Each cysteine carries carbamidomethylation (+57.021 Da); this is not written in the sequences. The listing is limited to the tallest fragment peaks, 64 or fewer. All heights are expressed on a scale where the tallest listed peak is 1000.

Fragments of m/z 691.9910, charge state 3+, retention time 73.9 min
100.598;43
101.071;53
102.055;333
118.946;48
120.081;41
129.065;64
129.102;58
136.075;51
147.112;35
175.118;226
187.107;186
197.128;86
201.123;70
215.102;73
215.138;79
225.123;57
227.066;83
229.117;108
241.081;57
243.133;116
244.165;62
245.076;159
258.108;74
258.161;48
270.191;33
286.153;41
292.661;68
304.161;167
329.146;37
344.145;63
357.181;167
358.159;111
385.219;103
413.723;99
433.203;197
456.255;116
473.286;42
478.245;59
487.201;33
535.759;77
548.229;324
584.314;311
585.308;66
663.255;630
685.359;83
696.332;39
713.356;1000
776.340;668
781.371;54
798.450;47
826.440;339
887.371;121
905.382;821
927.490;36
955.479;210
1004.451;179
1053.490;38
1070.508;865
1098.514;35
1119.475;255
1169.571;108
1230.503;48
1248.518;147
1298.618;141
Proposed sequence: RLDAQELEDVELDDEER
Confidence: very high
Alternative assignments: none in contention
Mods: none; Elemental formula: C84H136N24O37; Monoisotopic mass: 2072.9498 Da; Explained intensity: 92%; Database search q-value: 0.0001; Taxon: Marchantia polymorpha
Identified fragments:
713.356 b6
1070.508 b9
905.382 y7
776.340 y6
663.255 y5
826.440 b7
102.055 imm(E)
548.229 y4
584.314 b5
1119.475 y9
175.118 y1
955.479 b8
433.203 y3
187.107 int DV-CO
1004.451 y8
357.181 b6++
304.161 y2
245.076 int ED
1248.518 y10
1298.618 b11
887.371 y7-H2O
243.133 int EL
456.255 b4
358.159 int LED
229.117 int LD
1169.571 b10
385.219 b3
413.723 b7++
685.359 a6
227.066 int ED-H2O
215.138 int EL-CO
535.759 b9++
258.108 int QE
215.102 int DV
201.123 int LD-CO
292.661 b5++
344.145 int EDV
478.245 b8++
225.123 int EL-H2O
101.071 imm(Q)
1230.503 y10-H2O
798.450 a7
286.153 y2-H2O
696.332 b6-NH3
1053.490 b9-NH3
329.146 int AQE
927.490 a8
487.201 int ELED
270.191 b2

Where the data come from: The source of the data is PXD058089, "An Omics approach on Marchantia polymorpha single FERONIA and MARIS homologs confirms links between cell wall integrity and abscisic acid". Organism(s): Marchantia polymorpha. Thalli with rhizoids ground, urea/DTT extraction, chloroform-methanol precipitation, trypsin digest; pooled library SCX StageTip fractionation; EASY-nLC 1200 C18 nanoLC, Q Exactive Plus, data-dependent Top15 HCD. Recorded for this sample: run type: fraction series; material: thallus with rhizoids; pooled conditions: Tak-1, Tak-2, Mpfer-1, Mpmri-1; extract: strong cation exchange fractionation; fraction: SCX fraction 7. The digest was prepared with trypsin. MS2 spectra: HCD, acquired on Q Exactive Plus.